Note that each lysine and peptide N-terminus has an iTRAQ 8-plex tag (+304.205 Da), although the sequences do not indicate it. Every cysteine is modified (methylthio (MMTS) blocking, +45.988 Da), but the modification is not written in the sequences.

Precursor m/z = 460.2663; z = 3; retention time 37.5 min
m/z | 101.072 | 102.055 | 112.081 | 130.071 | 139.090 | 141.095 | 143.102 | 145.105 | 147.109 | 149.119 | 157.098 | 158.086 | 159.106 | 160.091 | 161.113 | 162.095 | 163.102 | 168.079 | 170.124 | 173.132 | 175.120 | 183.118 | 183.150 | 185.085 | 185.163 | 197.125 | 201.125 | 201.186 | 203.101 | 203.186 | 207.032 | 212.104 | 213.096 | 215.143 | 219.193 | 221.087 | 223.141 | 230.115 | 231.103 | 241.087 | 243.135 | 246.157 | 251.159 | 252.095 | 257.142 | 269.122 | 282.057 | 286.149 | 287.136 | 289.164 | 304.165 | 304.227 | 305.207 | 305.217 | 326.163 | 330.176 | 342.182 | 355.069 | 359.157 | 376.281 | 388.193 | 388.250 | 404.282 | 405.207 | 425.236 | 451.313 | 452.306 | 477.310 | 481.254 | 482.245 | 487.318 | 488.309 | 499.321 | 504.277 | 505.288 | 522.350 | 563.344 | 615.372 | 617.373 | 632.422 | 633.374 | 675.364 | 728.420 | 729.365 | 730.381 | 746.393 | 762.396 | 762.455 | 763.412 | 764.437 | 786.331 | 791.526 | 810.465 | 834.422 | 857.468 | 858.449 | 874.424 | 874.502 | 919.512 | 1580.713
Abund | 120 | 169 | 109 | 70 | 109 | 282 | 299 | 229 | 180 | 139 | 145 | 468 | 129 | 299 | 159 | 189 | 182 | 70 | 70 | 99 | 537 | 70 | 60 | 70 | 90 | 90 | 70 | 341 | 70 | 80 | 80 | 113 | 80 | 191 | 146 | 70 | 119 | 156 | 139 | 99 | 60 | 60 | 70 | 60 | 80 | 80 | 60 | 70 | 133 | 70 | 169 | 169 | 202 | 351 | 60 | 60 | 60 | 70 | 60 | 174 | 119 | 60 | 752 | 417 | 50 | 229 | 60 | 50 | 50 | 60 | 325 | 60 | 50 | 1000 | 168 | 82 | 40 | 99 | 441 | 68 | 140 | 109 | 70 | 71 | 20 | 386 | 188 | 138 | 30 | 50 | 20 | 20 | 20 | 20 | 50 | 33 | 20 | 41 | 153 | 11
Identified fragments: 101.072 (Imm-Q); 102.055 (Imm-E); 175.120 (y1); 286.149 (y2-H2O); 287.136 (y2-NH3); 304.165 (y2); 359.157 (int(TQE)); 376.281 (a1); 404.282 (b1); 405.207 (y3); 487.318 (b2-H2O); 504.277 (y4); 615.372 (b3-H2O); 617.373 (y5); 729.365 (y6-NH3); 746.393 (y6)
Peptide: VTQEIVTER
Confidence in the match: 99%
Other possibilities: none
Elemental formula: C52[13C]7H103N16[15N]O20; Precursor mass error: +0.0 ppm; Bond coverage: 7 of 8; From protein: Desmoglein-2 (DSG2, Q14126); Position in protein: 902-910; Species: Homo sapiens; Order not fixed by the main ion series: T2-Q3

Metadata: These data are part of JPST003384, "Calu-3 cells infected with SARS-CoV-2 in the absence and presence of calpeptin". Sample source (organism): Homo sapiens. Conditions of this sample: strain: Calu-3; material: cells. Protease: trypsin. Run on TripleTOF 5600.